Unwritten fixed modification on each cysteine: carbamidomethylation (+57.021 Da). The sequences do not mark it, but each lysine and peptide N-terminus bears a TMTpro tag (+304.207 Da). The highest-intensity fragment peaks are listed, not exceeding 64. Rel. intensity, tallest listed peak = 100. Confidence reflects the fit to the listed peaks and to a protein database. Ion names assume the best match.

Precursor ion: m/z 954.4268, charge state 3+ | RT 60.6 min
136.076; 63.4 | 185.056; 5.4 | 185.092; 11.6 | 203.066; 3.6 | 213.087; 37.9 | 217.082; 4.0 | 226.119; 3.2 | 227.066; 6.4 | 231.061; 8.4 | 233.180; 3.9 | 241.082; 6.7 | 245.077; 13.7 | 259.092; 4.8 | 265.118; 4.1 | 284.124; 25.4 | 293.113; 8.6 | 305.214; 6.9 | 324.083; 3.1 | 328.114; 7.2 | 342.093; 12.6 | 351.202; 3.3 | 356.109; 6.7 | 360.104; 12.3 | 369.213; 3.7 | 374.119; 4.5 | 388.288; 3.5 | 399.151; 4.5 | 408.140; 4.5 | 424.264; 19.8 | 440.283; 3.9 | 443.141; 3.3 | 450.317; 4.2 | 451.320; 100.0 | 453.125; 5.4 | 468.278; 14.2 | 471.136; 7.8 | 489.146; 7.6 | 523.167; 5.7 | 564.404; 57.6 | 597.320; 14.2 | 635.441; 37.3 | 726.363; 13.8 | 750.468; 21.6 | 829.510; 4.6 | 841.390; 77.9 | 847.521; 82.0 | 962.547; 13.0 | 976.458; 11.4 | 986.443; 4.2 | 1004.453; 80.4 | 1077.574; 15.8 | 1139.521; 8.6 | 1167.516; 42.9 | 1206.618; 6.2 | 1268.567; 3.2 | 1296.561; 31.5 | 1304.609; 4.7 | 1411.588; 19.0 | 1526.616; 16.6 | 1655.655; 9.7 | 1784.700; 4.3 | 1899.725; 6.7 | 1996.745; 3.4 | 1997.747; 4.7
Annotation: y1 +K = 451.320; y2 +L = 564.404; y3 +A = 635.441; y4 +D = 750.468; y5 +P = 847.521; y5^2+ = 424.264; y6 +D = 962.547; y7 +D = 1077.574; y8 +E = 1206.618; b1 +Y = 468.278; b2 +E = 597.320; b3 +E = 726.363; b4 +D = 841.390; b5 +Y = 1004.453; b6 +Y = 1167.516; b7 +E = 1296.561; b8 +D = 1411.588; b9 +D = 1526.616; b10 +E = 1655.655; b11 +E = 1784.700; b12 +D = 1899.725; y5-H2O = 829.510; b5-H2O = 986.443; b13-H2O = 1996.745; a1 = 440.283; a5 = 976.458; a6 = 1139.521; a7 = 1268.567; internal DP-CO = 185.092; internal DD-CO = 203.066; internal DP = 213.087; internal ED-CO = 217.082; internal ED-H2O = 227.066; internal DD = 231.061; internal EE-H2O = 241.082; internal ED = 245.077; internal EE = 259.092; internal YE-CO = 265.118; internal PDA = 284.124; internal YE = 293.113; internal DDP = 328.114; internal EDD-H2O = 342.093; internal EED-H2O = 356.109; internal EDD = 360.104; internal EED = 374.119; internal DPDA = 399.151; internal EDY = 408.140; internal DDPD = 443.141; internal EDDE = 489.146; internal YEDD = 523.167; imm(Y) = 136.076; cleaved tag = 305.214; b13-H2O iso1 = 1997.747
Best match: YEEDYYEDDEEDDPDALK
Certainty: 0.99
Modifications: only the fixed ones
Formula: C112[13C]14H179N21[15N]4O50
Precursor error: +0.1 ppm
Bond coverage: 17 of 17
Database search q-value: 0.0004

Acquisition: The sample originates from Mus musculus. Proteins were digested with trypsin. Fragmented by HCD.